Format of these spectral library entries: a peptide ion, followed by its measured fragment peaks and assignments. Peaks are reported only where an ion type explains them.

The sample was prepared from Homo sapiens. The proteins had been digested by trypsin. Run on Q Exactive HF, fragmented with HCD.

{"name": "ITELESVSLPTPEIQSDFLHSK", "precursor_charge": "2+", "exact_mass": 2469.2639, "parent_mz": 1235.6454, "data": [[243.1339,3,"internal-EL"],[326.1733,5,"b3-H2O"],[344.1824,8,"b3"],[371.2031,3,"y3"],[457.2644,3,"b4"],[473.2262,7,"internal-TELE"],[586.3085,6,"b5"],[631.3580,5,"y5"],[655.3302,7,"b6-H2O"],[673.3395,4,"b6"],[754.4001,5,"b7-H2O"],[833.4139,5,"y7"],[841.4276,6,"b8-H2O"],[961.4714,5,"y8"],[1074.5586,6,"y9"],[1300.6565,20,"y11"],[1401.7047,5,"y12"],[1480.7456,11,"y13-H2O"],[1498.7584,100,"y13"],[1611.8423,13,"y14"],[1698.8739,30,"y15"],[1797.9423,5,"y16"],[1884.9821,6,"y17"],[2014.0309,4,"y18"]]}
Assignment confidence: secure

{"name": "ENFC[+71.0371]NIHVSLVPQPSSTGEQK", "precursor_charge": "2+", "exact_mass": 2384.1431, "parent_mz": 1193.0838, "data": [[275.1711,5,"y2"],[461.2365,7,"y4"],[562.2838,7,"y5"],[649.3085,8,"y6"],[736.3434,5,"y7"],[774.3275,6,"b6-H2O"],[792.3331,8,"b6"],[815.3887,5,"y8-H2O"],[833.3999,52,"y8"],[901.3992,7,"a7"],[911.3795,6,"b7-H2O"],[929.3937,23,"b7"],[1000.4676,6,"a8"],[1010.4552,6,"b8-H2O"],[1011.4500,7,"b8-H2O+i"],[1028.4630,31,"b8"],[1040.5010,6,"y10-H2O"],[1041.4902,7,"y10-NH3"],[1058.5120,100,"y10"],[1097.4846,6,"b9-H2O"],[1115.4928,9,"b9"],[1157.5798,17,"y11"],[1184.0729,19,"parent-H2O²⁺"],[1210.5687,14,"b10-H2O"],[1228.5748,15,"b10"],[1309.6405,12,"b11-H2O"],[1327.6498,47,"b11"],[1357.6973,28,"y13"],[1456.7678,11,"y14"],[1552.7720,12,"b13"],[1593.8251,19,"y15"]]}
Assignment confidence: secure

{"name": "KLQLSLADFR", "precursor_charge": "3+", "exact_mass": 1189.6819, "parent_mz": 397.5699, "data": [[84.0450,3,"imm Q-NH3"],[84.0813,20,"imm K-NH3"],[86.0970,100,"imm L/I"],[101.0713,3,"imm Q"],[120.0810,19,"imm F"],[157.1336,7,"internal-LA-CO"],[158.0926,3,"y1-NH3"],[173.1286,5,"internal-LS-CO"],[175.1191,13,"y1"],[185.1286,8,"internal-LA"],[201.1236,3,"internal-LS"],[233.1647,2,"b4-H2O²⁺"],[242.1496,6,"internal-LQ"],[276.6792,4,"b5-H2O²⁺"],[285.6848,2,"b5²⁺"],[305.1607,5,"y2-NH3"],[311.1707,3,"y5²⁺"],[322.1877,77,"y2"],[329.1812,2,"internal-QLS"],[353.2199,4,"b3-NH3"],[370.2469,11,"b3"],[437.2148,22,"y3"],[483.3302,10,"b4"],[508.2525,29,"y4"],[542.3651,2,"a5"],[552.3510,11,"b5-H2O"],[570.3617,12,"b5"],[621.3349,13,"y5"],[683.4469,5,"b6"],[708.3681,4,"y6"]]}
Assignment confidence: secure

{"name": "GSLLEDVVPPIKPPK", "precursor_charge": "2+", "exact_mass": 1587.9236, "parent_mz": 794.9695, "data": [[129.1025,48,"y1-H2O"],[130.0867,13,"y1-NH3"],[147.1129,27,"y1"],[240.1347,31,"b3-H2O"],[244.1659,17,"y2"],[258.1453,20,"b3"],[341.2194,52,"y3"],[371.2313,10,"b4"],[436.2927,55,"internal-PPIK"],[469.3149,8,"y4"],[615.2943,8,"b6"],[696.3622,11,"b7-H2O"],[714.3674,14,"b7"],[776.5045,100,"y7"],[875.5784,19,"y8"],[1089.6801,18,"y10"],[1218.7202,16,"y11"]]}
Assignment confidence: secure

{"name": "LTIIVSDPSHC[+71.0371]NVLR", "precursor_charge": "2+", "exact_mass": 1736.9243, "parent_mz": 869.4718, "data": [[175.1197,13,"y1"],[197.1293,7,"b2-H2O"],[215.1393,16,"b2"],[310.2131,43,"b3-H2O"],[328.2237,17,"b3"],[413.3134,10,"a4"],[427.2924,7,"internal-TIIV"],[441.3095,12,"b4"],[498.7592,10,"y8²⁺"],[649.3184,8,"y11²⁺"],[675.3553,7,"y5"],[705.8644,10,"y12²⁺"],[996.5027,100,"y8"],[1111.5304,14,"y9"],[1198.5652,48,"y10"],[1297.6350,33,"y11"],[1410.7156,13,"y12"]]}
Assignment confidence: secure